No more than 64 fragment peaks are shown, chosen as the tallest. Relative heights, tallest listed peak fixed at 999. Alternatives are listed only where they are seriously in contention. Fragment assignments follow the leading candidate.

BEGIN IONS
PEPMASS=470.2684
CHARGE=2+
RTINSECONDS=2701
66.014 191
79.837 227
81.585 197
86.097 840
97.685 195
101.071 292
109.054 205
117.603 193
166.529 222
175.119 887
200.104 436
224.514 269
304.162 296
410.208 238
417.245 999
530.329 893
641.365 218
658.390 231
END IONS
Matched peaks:
m/z 175.12: y1
m/z 304.16: y2
m/z 417.25: y3
m/z 530.33: y4
m/z 658.39: y5
m/z 410.21: b4
m/z 641.37: y5-NH3
m/z 200.10: internal AQ
m/z 86.10: L/I immonium
m/z 101.07: Q immonium
Assignment: [-17.0265]-QVAQIIER
Est. probability: 0.99
Modified residues: cyclisation to pyroglutamate on the N-terminus; Chemical formula: C41H70N12O13; Calculated monoisotopic mass: 938.5185 Da; Precursor error: +4.0 ppm; Explained intensity: 76%; Bond coverage: 5 of 7; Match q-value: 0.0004

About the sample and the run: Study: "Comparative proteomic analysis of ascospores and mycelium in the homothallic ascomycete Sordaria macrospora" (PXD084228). The sample derives from Sordaria macrospora. The study compares the proteomes of wild-type Sordaria macrospora sexual spores (ascospores) and vegetative mycelium to understand spore stress resistance. Three biological replicates per stage were analysed by label-free quantitative LC-MS after gel fractionation of each sample. Sample details: genotype: wild type; medium: SWG medium. Proteolytic enzyme: trypsin. Data were collected with HCD fragmentation on Q Exactive HF.